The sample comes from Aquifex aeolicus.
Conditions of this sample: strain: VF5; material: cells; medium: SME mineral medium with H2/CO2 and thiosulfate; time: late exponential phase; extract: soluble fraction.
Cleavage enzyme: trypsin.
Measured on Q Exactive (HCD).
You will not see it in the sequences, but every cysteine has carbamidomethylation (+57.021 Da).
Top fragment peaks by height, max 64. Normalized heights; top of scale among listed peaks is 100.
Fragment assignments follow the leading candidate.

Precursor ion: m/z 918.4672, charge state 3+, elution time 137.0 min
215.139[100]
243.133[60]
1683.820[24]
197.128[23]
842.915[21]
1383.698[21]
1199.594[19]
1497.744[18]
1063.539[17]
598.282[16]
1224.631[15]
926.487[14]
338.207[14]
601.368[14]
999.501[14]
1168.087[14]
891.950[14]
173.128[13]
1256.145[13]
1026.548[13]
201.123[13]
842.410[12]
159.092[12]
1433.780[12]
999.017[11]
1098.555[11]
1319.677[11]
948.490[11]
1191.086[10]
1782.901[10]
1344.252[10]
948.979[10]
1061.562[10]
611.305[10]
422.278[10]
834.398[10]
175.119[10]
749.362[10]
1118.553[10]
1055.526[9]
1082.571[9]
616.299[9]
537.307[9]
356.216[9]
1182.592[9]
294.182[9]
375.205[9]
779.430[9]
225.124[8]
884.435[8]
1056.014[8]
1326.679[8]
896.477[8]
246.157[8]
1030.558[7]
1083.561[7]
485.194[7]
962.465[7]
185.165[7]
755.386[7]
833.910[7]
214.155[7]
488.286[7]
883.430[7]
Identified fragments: 159.09 -> W immonium | 173.13 -> int. IS-CO | 201.12 -> int. IS | 215.14 -> a2+ | 225.12 -> b2-H2O+ | 243.13 -> b2+ | 294.18 -> y2+ | 338.21 -> b3-H2O+ | 356.22 -> b3+ | 422.28 -> y3+ | 537.31 -> y4+ | 611.31 -> b6-H2O+ | 749.36 -> y13++ | 779.43 -> y6+ | 833.91 -> y14-NH3++ | 842.41 -> y14++ | 842.92 -> y14++ isotope | 883.43 -> y15-NH3++ | 891.95 -> y15++ | 926.49 -> y7+ | 948.49 -> y16++ | 999.02 -> y17++ | 1082.57 -> y9+ | 1098.56 -> y19++ | 1191.09 -> y21-NH3++ | 1199.59 -> y21++ | 1256.15 -> y22++ | 1326.68 -> y11+ | 1383.70 -> y12+ | 1497.74 -> y13+ | 1683.82 -> y14+ | 1782.90 -> y15+
Candidates, best first:
- EIISDAQTIVWNGPM(ox)GVFEIDKFK 99%
Calculated monoisotopic mass: 2752.3782 Da
Share of listed intensity explained: 61%
Backbone bonds with an ion: 16 of 23
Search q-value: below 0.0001
Protein's organism: Aquifex aeolicus